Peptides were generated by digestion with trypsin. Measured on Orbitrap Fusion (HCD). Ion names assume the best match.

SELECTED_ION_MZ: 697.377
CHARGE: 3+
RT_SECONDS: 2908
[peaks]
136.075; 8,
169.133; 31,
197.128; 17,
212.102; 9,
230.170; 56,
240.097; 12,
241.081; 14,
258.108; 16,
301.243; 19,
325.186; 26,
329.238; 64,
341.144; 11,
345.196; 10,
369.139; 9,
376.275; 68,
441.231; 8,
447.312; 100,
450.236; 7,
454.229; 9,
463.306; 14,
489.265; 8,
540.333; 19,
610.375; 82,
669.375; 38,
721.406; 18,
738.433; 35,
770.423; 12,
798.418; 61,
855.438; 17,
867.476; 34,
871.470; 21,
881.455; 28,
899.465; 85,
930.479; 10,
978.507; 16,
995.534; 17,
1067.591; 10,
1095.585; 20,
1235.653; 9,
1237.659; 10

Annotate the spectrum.
y1+ = 376.275, y2+ = 447.312, y3+ = 610.375, y4+ = 738.433, y5+ = 867.476, y6+ = 995.534, b1+ = 329.238, b3+ = 540.333, b4+ = 669.375, b5+ = 798.418, b6+ = 899.465, b8+ = 1095.585, y4-NH3+ = 721.406, y6-H2O++ = 489.265, b7-H2O+ = 978.507, a1+ = 301.243, a5+ = 770.423, a6+ = 871.470, a8+ = 1067.591, PV-CO internal = 169.133, PV internal = 197.128, PN internal = 212.102, QE-H2O internal = 240.097, QE internal = 258.108, PVQ internal = 325.186, PNE internal = 341.144, PVQE internal = 454.229, immonium Y = 136.075, whole tag = 230.170

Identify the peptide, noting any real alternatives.
1. (tmt)-VPNEETPVQEQYAK(tmt) - 99%

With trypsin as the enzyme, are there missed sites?
Zero missed sites.